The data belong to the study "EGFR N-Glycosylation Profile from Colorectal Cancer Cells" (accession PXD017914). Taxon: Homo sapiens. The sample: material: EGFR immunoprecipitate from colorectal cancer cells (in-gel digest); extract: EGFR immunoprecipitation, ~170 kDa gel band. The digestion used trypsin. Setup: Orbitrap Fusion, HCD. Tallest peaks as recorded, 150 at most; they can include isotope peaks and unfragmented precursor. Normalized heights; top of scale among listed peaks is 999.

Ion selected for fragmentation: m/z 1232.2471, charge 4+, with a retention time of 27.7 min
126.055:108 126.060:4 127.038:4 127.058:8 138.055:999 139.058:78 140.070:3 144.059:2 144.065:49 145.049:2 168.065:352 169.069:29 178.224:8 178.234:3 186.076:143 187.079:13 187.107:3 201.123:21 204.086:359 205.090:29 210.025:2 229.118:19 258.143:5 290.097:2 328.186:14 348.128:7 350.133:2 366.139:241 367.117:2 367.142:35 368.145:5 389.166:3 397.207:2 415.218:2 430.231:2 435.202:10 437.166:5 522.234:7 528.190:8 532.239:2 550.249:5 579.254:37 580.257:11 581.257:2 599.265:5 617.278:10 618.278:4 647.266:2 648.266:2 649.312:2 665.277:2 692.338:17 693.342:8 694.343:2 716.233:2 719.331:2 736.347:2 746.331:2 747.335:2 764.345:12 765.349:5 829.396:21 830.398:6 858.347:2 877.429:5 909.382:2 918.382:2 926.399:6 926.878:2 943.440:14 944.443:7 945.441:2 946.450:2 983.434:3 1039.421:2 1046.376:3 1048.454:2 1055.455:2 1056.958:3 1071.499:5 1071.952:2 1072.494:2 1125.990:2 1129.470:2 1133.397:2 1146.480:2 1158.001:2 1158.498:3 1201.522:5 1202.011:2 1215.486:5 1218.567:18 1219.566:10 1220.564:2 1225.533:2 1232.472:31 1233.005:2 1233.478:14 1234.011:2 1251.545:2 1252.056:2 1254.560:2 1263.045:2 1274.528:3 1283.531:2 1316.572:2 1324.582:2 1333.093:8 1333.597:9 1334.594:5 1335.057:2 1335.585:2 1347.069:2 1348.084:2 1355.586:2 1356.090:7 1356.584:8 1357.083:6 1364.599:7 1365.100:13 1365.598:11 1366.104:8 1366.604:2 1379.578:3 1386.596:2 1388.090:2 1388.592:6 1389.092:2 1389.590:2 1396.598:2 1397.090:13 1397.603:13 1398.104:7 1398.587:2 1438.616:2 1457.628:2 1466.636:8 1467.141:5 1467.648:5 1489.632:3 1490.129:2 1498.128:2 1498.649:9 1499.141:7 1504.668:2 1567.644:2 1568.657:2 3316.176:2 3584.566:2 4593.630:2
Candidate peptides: unknown